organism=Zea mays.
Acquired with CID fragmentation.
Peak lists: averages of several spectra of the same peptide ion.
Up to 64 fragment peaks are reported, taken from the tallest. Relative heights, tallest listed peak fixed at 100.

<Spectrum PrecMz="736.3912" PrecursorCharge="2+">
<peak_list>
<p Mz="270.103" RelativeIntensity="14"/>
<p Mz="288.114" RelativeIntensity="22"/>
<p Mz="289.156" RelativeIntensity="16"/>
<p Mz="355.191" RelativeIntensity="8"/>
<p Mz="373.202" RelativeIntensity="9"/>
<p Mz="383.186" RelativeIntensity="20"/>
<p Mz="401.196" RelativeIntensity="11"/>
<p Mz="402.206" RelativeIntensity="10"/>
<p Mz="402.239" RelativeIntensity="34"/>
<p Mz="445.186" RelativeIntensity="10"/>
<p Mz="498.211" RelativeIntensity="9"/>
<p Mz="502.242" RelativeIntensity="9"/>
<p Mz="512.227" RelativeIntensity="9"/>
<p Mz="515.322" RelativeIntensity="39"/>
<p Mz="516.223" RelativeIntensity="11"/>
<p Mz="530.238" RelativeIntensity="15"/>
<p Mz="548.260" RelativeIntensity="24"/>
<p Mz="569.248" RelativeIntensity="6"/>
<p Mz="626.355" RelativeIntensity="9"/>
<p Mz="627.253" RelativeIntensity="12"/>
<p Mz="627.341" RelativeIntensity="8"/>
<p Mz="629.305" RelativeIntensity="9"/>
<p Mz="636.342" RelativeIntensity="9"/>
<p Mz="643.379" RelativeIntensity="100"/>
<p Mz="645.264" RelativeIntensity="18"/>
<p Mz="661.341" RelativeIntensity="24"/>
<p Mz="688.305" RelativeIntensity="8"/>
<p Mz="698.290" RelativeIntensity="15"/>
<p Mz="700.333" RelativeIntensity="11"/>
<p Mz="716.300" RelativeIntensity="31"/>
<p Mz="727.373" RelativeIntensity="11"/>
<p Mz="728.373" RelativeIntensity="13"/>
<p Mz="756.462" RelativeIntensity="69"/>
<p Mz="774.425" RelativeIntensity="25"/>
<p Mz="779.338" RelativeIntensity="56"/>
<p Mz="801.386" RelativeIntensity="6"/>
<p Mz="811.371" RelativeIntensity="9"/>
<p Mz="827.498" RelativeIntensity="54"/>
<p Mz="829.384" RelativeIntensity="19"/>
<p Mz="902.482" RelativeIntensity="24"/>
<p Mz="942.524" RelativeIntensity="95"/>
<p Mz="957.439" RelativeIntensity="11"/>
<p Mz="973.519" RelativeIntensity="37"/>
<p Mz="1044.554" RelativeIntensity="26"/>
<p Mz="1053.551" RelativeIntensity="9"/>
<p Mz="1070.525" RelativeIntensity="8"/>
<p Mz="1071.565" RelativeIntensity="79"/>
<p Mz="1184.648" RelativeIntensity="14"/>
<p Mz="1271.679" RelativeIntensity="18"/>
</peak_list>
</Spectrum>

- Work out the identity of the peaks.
  270.103 b3-H2O | 288.114 b3 | 289.156 y2 | 373.202 a4 | 383.186 b4-H2O | 401.196 b4 | 402.239 y3 | 445.186 internal-SLED | 502.242 a5 | 512.227 b5-H2O | 515.322 y4 | 530.238 b5 | 626.355 y5-NH3 | 627.253 b6-H2O | 627.341 y11-H2O^2 | 636.342 y11^2 | 643.379 y5 | 645.264 b6 | 688.305 a7 | 698.290 b7-H2O | 716.300 b7 | 727.373 p-H2O^2 | 756.462 y6 | 801.386 a8 | 811.371 b8-H2O | 827.498 y7 | 829.384 b8 | 942.524 y8 | 957.439 b9 | 1053.551 y9-H2O | 1070.525 b10 | 1071.565 y9 | 1184.648 y10 | 1271.679 y11

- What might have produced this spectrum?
  AESLEDAIQIINR
Est. probability: 99%
Other possibilities: nothing close

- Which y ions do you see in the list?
  y2, y3, y4, y5, y6, y7, y8, y9, y10 and y11.